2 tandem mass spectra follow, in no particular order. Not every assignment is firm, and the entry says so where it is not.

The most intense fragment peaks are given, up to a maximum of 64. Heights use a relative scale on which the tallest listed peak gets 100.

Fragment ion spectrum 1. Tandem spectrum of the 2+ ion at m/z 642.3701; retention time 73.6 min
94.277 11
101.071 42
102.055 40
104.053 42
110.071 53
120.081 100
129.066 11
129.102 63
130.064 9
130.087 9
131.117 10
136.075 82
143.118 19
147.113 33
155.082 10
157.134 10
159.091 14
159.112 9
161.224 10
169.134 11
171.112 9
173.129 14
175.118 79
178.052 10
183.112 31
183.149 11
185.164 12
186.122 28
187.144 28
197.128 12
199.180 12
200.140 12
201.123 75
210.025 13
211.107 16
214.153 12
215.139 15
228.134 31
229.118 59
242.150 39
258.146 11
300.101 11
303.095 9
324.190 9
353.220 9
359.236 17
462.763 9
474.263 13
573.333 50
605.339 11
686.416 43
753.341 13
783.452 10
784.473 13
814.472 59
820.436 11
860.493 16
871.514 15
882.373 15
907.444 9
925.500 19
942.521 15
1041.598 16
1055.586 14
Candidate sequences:
1) EVLQQIVDIAR (50%)
2) EVLQQIVDLAR (50%)
I/L variants: identical fragment masses.
Peak labels, assuming the first: 101.071 imm. Q | 102.055 a1 | 175.118 y1 | 201.123 a2 | 211.107 b2-H2O | 229.118 b2 | 324.190 b3-H2O | 359.236 y3 | 462.763 y8-H2O++ | 474.263 y4 | 573.333 y5 | 686.416 y6 | 814.472 y7 | 925.500 b8 | 942.521 y8

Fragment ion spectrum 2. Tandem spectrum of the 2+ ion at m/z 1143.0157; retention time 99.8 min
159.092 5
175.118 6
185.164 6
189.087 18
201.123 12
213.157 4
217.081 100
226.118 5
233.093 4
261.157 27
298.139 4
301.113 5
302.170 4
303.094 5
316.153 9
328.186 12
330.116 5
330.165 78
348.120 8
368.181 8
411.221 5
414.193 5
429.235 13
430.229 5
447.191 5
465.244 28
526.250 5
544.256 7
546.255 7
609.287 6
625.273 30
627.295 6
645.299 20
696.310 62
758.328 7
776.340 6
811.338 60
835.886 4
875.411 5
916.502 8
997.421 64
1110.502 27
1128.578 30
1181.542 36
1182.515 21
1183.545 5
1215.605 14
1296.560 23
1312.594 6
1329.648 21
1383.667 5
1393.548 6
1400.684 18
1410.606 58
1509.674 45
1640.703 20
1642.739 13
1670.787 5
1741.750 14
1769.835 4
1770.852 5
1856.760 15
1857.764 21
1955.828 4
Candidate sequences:
1) SEIVDTMVNDALWDAC[Carbamidomethyl]GFNK (50%)
2) SELVDTMVNDALWDAC[Carbamidomethyl]GFNK (50%)
I/L variants: identical fragment masses.
Peak labels, assuming the first: 159.092 imm. W | 185.164 int(IV-CO) | 189.087 a2 | 213.157 int(IV) | 217.081 b2 | 233.093 int(TM) | 261.157 y2 | 301.113 int(NDA) | 302.170 a3 | 328.186 int(IVD) | 330.165 b3 | 348.120 int(DTM) | 411.221 b4-H2O | 429.235 b4 | 447.191 int(VDTM) | 465.244 y4 | 526.250 b5-H2O | 544.256 b5 | 625.273 y5 | 627.295 b6-H2O | 645.299 b6 | 696.310 y6 | 758.328 b7-H2O | 776.340 b7 | 811.338 y7 | 875.411 b8 | 997.421 y8 | 1110.502 y9 | 1181.542 y10 | 1296.560 y11 | 1410.606 y12 | 1509.674 y13 | 1640.703 y14 | 1642.739 b15-H2O | 1741.750 y15 | 1856.760 y16 | 1857.764 y16 M+1 | 1955.828 y17

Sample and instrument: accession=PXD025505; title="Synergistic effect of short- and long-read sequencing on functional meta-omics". The study compares short-read, long-read and hybrid metagenomic assemblies for gene and protein prediction. For one human fecal sample from a healthy volunteer, metatranscriptomic and metaproteomic data were used to check the metagenome-based protein predictions. The single metaproteomic run is searched against the predicted protein databases. Sample details: organism: human gut metagenome; material: feces; clinical group: healthy; extract: protein fraction from sequential DNA/RNA/protein extraction, in-gel tryptic digest. The peptides result from digestion with trypsin. Mass spectrometer: Q Exactive HF.